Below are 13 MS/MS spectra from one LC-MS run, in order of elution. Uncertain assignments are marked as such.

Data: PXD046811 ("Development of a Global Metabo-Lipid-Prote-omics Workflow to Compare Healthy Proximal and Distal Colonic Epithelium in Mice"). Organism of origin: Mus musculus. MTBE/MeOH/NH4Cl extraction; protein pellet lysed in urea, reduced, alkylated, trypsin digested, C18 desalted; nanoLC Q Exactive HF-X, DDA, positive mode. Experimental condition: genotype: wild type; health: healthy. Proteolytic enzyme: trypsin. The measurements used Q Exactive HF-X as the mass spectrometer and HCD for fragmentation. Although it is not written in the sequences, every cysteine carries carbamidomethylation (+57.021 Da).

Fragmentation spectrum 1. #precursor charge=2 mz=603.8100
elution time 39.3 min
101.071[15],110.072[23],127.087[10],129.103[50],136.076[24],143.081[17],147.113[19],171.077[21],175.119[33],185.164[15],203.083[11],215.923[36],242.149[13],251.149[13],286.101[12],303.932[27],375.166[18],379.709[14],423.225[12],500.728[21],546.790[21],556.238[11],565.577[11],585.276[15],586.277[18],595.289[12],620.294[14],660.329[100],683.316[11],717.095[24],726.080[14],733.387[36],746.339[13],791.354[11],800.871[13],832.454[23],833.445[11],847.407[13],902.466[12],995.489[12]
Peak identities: 175.119 (y1), 620.294 (y5), 733.387 (y6), 832.454 (y7), 546.790 (y9++), 375.166 (b3), 595.289 (prec-NH3++), 136.076 (immonium Y)
Proposed sequence: NPYVLSDKDR - 85%
Precursor error: +1.2 ppm | Backbone bonds with an ion: 5 of 9 | Protein match: Leucyl-cystinyl aminopeptidase (Lnpep, Q8C129)

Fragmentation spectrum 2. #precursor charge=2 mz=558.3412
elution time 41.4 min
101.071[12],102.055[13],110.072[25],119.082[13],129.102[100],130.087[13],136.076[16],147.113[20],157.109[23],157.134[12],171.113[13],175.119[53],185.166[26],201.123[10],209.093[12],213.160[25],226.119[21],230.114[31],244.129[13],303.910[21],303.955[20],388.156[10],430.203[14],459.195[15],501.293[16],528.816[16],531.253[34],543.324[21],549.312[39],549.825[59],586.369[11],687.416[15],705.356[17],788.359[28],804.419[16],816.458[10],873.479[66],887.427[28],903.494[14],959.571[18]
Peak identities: none
Proposed sequence: unidentified

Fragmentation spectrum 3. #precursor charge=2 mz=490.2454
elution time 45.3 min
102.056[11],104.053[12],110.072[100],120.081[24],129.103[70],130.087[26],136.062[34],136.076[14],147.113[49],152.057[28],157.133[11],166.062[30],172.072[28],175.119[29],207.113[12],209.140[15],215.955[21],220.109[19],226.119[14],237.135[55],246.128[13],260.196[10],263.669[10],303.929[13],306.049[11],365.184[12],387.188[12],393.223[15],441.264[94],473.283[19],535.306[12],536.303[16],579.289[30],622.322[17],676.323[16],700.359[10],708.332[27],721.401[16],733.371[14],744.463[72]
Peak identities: none
Proposed sequence: unidentified

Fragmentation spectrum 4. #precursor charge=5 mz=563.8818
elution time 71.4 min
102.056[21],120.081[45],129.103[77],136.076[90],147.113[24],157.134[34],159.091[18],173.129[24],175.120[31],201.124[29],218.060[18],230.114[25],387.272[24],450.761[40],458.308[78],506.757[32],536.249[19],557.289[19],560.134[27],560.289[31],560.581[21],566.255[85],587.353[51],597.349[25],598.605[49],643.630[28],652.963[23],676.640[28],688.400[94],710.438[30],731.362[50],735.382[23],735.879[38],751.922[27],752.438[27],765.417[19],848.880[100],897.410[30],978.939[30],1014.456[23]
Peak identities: none
Proposed sequence: no confident match

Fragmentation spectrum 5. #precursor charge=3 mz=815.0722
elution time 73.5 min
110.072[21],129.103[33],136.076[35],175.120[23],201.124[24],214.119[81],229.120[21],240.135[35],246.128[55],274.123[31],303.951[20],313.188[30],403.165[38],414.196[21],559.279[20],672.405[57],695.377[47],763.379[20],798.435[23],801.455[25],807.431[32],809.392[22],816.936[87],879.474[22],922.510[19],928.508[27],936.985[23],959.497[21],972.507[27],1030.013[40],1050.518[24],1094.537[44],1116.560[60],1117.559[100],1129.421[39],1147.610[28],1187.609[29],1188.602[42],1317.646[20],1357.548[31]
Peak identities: none
Proposed sequence: unidentified

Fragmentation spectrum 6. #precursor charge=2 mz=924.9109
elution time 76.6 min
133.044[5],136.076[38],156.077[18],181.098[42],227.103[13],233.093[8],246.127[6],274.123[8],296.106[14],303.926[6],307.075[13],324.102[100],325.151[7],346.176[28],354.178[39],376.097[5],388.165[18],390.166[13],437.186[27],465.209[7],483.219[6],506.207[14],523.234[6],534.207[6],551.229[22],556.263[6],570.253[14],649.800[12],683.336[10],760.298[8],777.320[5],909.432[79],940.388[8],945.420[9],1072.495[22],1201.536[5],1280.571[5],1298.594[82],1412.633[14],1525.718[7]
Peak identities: none
Proposed sequence: no reliable match

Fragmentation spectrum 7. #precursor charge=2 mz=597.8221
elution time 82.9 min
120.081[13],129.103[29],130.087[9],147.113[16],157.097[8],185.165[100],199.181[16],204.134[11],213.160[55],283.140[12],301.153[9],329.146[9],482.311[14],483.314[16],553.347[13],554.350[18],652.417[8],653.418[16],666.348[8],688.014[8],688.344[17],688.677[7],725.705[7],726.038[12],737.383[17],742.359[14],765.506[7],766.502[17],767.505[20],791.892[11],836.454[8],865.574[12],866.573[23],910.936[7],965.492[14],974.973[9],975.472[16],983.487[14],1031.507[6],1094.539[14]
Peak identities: none
Proposed sequence: unknown

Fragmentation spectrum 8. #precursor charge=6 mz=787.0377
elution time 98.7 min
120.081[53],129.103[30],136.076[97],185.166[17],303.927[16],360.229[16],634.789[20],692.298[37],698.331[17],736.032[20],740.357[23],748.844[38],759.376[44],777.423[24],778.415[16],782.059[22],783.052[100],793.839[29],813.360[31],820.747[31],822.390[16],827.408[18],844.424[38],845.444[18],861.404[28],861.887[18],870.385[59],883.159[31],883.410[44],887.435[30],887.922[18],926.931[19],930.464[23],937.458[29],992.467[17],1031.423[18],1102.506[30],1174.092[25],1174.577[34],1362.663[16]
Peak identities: none
Proposed sequence: unassigned

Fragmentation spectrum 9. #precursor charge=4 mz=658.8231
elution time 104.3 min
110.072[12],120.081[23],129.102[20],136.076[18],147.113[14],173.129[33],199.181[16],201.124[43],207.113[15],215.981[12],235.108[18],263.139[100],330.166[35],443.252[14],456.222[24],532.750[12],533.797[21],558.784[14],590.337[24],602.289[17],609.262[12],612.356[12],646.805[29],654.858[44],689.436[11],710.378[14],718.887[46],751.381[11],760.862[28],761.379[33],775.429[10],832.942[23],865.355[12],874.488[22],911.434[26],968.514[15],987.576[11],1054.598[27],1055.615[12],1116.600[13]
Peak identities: none
Proposed sequence: unassigned

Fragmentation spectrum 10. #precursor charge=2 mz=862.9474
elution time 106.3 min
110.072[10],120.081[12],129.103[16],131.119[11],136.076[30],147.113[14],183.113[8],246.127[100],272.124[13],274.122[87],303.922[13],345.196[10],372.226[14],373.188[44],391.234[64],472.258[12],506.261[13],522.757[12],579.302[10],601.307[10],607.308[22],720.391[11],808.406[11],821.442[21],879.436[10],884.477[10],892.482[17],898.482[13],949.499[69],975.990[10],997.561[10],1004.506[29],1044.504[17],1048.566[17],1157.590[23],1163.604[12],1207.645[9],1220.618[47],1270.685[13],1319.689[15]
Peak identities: none
Proposed sequence: no peptide assigned
Part of the spectrum fits: CIVVEEGKEILVGDVGATITDPFK (3+, m/z 863.79): 147.113 (y1), 274.122 (b2), 373.188 (b3), 391.234 (y3), 472.258 (b4), 506.261 (y4), 607.308 (y5), 720.391 (y6), 821.442 (y7), 892.482 (y8), 949.499 (y9), 1044.504 (b9), 1048.566 (y10), 1157.590 (b10), 1220.618 (y12), 1319.689 (y13)

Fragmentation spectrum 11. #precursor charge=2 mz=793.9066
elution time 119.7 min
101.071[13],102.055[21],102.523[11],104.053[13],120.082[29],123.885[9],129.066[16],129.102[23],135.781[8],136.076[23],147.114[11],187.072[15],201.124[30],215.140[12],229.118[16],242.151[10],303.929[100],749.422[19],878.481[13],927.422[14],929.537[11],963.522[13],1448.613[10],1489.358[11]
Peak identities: none
Proposed sequence: unknown

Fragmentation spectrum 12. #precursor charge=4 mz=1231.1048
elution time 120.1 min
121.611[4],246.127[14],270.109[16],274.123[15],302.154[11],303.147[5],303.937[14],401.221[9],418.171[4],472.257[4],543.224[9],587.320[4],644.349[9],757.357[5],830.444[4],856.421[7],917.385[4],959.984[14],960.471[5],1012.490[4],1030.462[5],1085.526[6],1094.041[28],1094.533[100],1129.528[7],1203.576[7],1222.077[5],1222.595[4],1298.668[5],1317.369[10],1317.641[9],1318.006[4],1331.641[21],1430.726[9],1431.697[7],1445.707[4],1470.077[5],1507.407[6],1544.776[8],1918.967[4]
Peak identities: none
Proposed sequence: unknown

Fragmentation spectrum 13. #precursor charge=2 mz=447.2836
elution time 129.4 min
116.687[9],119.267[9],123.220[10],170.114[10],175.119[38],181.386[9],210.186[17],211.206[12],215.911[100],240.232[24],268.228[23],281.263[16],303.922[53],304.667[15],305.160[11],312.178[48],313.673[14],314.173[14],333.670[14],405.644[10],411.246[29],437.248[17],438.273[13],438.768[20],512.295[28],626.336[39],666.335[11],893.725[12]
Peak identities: none
Proposed sequence: unknown